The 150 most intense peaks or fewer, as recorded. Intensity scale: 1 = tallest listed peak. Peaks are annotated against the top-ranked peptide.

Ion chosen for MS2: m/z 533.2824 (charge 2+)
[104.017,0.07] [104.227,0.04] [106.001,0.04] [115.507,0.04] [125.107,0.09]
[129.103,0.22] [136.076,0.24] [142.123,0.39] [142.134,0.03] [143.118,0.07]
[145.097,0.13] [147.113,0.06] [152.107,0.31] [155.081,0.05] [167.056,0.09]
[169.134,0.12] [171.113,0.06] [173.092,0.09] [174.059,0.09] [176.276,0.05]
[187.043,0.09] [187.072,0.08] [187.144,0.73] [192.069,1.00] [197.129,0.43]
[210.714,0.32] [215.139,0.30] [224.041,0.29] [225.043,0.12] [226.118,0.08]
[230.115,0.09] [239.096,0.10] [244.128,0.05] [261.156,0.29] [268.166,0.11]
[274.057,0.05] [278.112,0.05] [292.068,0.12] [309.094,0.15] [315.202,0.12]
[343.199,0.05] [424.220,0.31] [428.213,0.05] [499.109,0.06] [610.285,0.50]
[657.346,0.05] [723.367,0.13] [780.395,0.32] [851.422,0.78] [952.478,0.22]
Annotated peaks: 147.113: y(1), 261.156: y(2), 424.220: y(3), 610.285: y(5), 723.367: y(6), 780.395: y(7), 851.422: y(8), 952.478: y(9), 215.139: b(2), 343.199: b(4), 129.103: y(1)-H2O, 244.128: y(2)-NH3, 197.129: b(2)-H2O, 268.166: b(3)-H2O, 187.144: a(2), 315.202: a(4), 143.118: int. GI-CO, 145.097: int. TA-CO, 155.081: int. TA-H2O, 171.113: int. GI, 173.092: int. TA, 187.072: int. GE, 230.115: int. TAG, 278.112: int. YN, 136.076: imm(Y)
Shortlist:
#1 LTAGIGEYNK | 99%
Modified residues: none | Formula: C47H76N12O16 | Theoretical neutral mass: 1064.5502 Da | Share of listed intensity explained: 59% | Cleavages seen: 8 of 9 | Protein: Uncharacterized protein YhgE (yhgE, P32399) | Residues: 468-477 | Taxon: Bacillus subtilis | Measured neutral mass: 1064.550 Da

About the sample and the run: Sampled organism(s): Bacillus subtilis subsp. subtilis str. 168. Conditions of this sample: strain: 168. Digestion was done with trypsin. The instrument used was Q Exactive.